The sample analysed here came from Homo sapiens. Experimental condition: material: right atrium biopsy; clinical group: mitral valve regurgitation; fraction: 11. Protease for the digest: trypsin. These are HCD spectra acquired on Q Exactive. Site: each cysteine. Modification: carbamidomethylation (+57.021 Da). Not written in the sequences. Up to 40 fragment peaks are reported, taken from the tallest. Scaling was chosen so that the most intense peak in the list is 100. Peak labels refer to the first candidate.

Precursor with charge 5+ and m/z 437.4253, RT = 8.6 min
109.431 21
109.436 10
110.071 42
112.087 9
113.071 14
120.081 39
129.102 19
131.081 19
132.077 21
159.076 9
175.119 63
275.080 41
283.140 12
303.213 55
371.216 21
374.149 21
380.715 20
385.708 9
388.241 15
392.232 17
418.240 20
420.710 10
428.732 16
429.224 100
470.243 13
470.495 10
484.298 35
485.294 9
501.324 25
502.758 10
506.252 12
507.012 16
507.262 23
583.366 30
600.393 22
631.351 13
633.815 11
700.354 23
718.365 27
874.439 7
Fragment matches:
  175.119 y1
  303.213 y2
  418.240 y3
  631.351 y5
  874.439 y7
  506.252 y8^2
  159.076 b2
  131.081 a2
  110.071 imm. H
  112.087 imm. R-NH3
  120.081 imm. F
Best match: GTFSHRHHVLHDQNVDKR
Probability correct: 90%
Elemental formula: C93H143N35O27; Mass error: +0.4 ppm; Intensity explained: 32%; Cleavages seen: 7 of 17; Precursor neutral mass: 2182.090 Da; Residues the ladder does not order: G1-T2, F3-L10, D12-Q13, N14-V15
Probable co-eluting peptide: NCVIGRR/2 at m/z 437.74, with b2 275.080, b3 374.149, y3 388.241, y4 501.324, y5 600.393, b6 700.354